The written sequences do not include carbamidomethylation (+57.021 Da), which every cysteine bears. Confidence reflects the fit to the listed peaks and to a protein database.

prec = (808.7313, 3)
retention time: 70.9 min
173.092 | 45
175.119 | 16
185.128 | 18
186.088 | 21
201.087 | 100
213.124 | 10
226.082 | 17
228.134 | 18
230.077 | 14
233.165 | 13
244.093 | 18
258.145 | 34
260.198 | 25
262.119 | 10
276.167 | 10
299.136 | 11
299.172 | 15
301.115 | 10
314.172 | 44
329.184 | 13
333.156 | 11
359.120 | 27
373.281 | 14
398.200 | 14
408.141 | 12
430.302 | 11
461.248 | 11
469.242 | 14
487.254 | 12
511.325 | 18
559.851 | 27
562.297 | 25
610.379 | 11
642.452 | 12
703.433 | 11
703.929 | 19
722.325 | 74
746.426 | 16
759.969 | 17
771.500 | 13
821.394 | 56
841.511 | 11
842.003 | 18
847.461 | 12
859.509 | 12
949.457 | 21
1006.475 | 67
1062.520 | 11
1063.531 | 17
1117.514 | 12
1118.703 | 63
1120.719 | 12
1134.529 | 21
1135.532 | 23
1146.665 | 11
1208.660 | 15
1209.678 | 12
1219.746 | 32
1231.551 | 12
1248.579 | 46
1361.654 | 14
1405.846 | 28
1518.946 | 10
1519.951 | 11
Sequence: SAVASAMLANFLNQGQVCTNATR - 99%
PTMs: only the fixed ones
Elemental formula: C100H166N32O34S2
Calculated mass: 2423.1686 Da
Error: +1.4 ppm
Cleavages seen: 14 of 22
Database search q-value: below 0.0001
Precursor neutral mass: 2423.172 Da
Order not fixed by the main ion series: S1-V3, S5-A6, M7-F11, N20-A21
Peak assignments: 175.12 -> y1, 276.17 -> y2, 461.25 -> y4, 562.30 -> y5, 722.33 -> y6, 821.39 -> y7, 949.46 -> y8, 1006.48 -> y9, 1134.53 -> y10, 1248.58 -> y11, 1361.65 -> y12, 258.15 -> b3, 329.18 -> b4, 487.25 -> b6, 1063.53 -> b11, 1117.51 -> y10-17, 1231.55 -> y11-17, 398.20 -> b5-18, 469.24 -> b6-18, 299.17 -> LAN internal, 333.16 -> ANF internal, 1135.53 -> y10 isotope
Likely also present: AELANDEYLSVTPHLEGLVILK (3+), giving 201.09 -> b2, 260.20 -> y2, 314.17 -> b3, 373.28 -> y3, 642.45 -> y6, 771.50 -> y7, 1219.75 -> y11, 1405.85 -> y13

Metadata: Digestion protease: trypsin. The peptide ions were fragmented by HCD.